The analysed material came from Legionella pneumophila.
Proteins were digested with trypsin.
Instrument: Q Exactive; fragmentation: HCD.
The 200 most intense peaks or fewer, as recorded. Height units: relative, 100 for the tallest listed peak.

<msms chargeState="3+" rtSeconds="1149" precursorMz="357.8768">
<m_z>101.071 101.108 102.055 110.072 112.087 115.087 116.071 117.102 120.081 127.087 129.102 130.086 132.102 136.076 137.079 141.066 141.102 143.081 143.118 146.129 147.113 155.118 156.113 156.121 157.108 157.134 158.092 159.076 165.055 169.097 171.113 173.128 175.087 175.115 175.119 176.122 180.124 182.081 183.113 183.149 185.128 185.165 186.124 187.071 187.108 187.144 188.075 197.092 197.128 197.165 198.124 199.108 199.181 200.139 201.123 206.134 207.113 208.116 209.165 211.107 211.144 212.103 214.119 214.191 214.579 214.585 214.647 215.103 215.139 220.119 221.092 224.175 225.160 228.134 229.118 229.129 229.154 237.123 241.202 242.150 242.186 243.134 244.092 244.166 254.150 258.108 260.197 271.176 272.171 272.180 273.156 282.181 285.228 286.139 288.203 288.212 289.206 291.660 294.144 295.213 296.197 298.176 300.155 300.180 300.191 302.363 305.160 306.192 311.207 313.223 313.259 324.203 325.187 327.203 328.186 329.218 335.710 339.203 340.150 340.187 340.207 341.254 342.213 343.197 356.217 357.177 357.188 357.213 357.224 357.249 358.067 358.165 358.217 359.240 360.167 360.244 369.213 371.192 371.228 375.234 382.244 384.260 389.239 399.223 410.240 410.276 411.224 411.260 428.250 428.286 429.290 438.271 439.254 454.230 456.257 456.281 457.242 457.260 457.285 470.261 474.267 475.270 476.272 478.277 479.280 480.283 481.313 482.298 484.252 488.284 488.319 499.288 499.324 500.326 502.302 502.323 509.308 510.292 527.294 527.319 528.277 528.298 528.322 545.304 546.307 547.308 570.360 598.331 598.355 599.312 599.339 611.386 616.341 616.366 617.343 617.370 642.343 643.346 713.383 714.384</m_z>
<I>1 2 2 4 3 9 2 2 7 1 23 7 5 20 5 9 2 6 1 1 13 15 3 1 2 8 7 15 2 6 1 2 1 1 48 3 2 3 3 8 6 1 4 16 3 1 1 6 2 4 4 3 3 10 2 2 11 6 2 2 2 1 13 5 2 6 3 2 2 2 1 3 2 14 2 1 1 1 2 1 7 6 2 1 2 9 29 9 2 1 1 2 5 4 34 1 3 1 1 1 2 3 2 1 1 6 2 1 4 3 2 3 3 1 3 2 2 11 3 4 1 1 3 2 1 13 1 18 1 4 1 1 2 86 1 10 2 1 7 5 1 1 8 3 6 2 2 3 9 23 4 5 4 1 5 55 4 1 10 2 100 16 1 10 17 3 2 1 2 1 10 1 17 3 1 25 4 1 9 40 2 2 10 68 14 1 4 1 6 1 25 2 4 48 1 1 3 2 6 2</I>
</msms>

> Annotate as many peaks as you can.
y1 (175.119) | y2 (288.203) | y3(2+) (180.124) | y4 (474.267) | y5 (545.304) | y5(2+) (273.156) | y6 (616.341) | b2 (242.186) | b4 (456.281) | b5 (527.319) | b6 (598.355) | b7 (713.383) | y1-H2O (157.108) | y1-NH3 (158.092) | y2-NH3 (271.176) | y3-NH3 (342.213) | y4-H2O (456.257) | y4-NH3 (457.242) | y5-H2O (527.294) | y5-NH3 (528.277) | y6-H2O (598.331) | y6-NH3 (599.312) | b2-H2O (224.175) | b2-NH3 (225.160) | b3-H2O (339.203) | b3-NH3 (340.187) | b4-H2O (438.271) | b4-NH3 (439.254) | b5-H2O (509.308) | b5-NH3 (510.292) | a1 (101.108) | a2 (214.191) | a3 (329.218) | a4 (428.286) | a5 (499.324) | a6 (570.360) | int. AA-CO (115.087) | int. AA (143.081) | int. VA-CO (143.118) | int. AL-CO (157.134) | int. AD-CO (159.076) | int. VA (171.113) | int. AL (185.128) | int. AD (187.071) | int. DV-CO (187.108) | int. LD-CO (201.123) | int. DV (215.103) | int. LD (229.118) | int. VAA (242.150) | int. AAD (258.108) | int. DVA (286.139) | int. DAL (300.155) | int. LDV (328.186) | int. DVAA (357.177) | int. ADAL (371.192) | int. LDVA (399.223) | Imm-R-NH3 (112.087) | y1+i (176.122) | int. AD+i (188.075) | y2-NH3+i (272.180) | y2+i (289.206) | b3-H2O+i (340.207) | a4+i (429.290) | y4-H2O+i (457.260) | b4+i (457.285) | y4+i (475.270) | y4+2i (476.272) | a5+i (500.326) | y5-H2O+i (528.298) | b5+i (528.322) | y5+i (546.307) | y5+2i (547.308) | y6+i (617.343) | b7+i (714.384)

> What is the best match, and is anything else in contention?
{"KLDVAADALR": 0.99}

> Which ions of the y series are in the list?
y1, y2, y3, y4, y5 and y6.